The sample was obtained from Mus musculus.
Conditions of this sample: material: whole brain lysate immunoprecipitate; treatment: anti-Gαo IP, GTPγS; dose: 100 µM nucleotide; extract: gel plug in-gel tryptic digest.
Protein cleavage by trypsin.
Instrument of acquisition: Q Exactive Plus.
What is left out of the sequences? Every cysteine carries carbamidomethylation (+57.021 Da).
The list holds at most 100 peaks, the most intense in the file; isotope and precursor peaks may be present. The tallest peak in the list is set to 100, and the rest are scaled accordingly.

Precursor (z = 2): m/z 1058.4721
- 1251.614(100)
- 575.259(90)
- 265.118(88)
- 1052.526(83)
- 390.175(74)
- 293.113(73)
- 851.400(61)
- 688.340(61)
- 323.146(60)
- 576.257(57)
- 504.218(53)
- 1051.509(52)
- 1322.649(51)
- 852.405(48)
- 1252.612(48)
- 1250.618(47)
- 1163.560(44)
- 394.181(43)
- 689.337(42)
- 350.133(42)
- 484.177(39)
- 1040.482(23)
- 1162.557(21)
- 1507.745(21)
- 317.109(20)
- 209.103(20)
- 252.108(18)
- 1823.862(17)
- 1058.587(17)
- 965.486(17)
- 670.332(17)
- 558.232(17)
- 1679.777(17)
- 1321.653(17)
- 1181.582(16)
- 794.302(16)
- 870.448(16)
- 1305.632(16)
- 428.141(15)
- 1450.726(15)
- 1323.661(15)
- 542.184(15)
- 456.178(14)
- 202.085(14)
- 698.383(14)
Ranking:
1) YEGSGDGGAAAQSLYIANHAY selected as M+1 (probable, 90%)
Modifications: none; Formula: C92H131N25O33; Explained intensity: 74%; Backbone bonds with an ion: 10 of 20; Protein: Fructose-bisphosphate aldolase C (Aldoc, P05063); Residues: 343-363; Protein's organism: Mus musculus; Stretches of unproven order: Y1-E2, S4-A9, A11-Q12, S13-L14, H19-Y21
Peak identities:
- 209.103: internal-HA
- 252.108: internal-NH
- 265.118: a2
- 293.113: b2
- 317.109: internal-GSGD
- 323.146: internal-ANH
- 350.133: b3
- 390.175: y3
- 394.181: internal-ANHA
- 504.218: y4
- 558.232: y5-NH3
- 575.259: y5
- 576.257: y5 iso1
- 688.340: y6
- 794.302: b9
- 851.400: y7
- 852.405: y7 iso1
- 1051.509: y9
- 1162.557: y10-NH3
- 1163.560: y10-NH3 iso1
- 1250.618: y11
- 1251.614: y11 iso1
- 1252.612: y11 iso2
- 1321.653: y12
- 1322.649: y12 iso1
- 1323.661: y12 iso2